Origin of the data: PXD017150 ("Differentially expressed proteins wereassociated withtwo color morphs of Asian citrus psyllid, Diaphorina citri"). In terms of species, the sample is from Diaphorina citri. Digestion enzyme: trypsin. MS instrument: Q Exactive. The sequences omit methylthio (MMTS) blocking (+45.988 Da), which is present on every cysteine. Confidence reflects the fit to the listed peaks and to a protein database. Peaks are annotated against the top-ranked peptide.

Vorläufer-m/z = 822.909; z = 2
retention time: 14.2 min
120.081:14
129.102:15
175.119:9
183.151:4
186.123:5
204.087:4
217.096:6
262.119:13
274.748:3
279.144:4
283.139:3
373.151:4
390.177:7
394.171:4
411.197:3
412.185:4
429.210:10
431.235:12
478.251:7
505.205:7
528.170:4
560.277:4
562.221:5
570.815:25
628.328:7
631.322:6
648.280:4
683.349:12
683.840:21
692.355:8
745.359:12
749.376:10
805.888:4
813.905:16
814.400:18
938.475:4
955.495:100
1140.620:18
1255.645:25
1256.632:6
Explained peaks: 955.495 = y8, 1255.645 = y11, 570.815 = y10++, 683.840 = y12-NH3++, 1140.620 = y10, 814.400 = p-NH3++, 813.905 = p-H2O++, 120.081 = Imm-F, 262.119 = b2, 683.349 = y12-H2O++, 745.359 = y6, 431.235 = y3, 749.376 = y13++, 429.210 = internal QN[Deamidated]GK, 175.119 = y1, 692.355 = y12++, 390.177 = b3, 505.205 = b4, 628.328 = y11++, 478.251 = y8++, 631.322 = y5, 562.221 = b5, 186.123 = internal GK, 938.475 = y8-NH3, 373.151 = b3-NH3, 560.277 = y4
Likeliest peptide: FNQN[Deamidated]GKPLNAEQQR
Certainty: 99%
Modified residues: deamidation on N4
Intensity explained: 85%
Backbone bonds with an ion: 11 of 13
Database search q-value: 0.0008
Measured neutral mass: 1643.803 Da
Order not shown by the fragments: P7-L8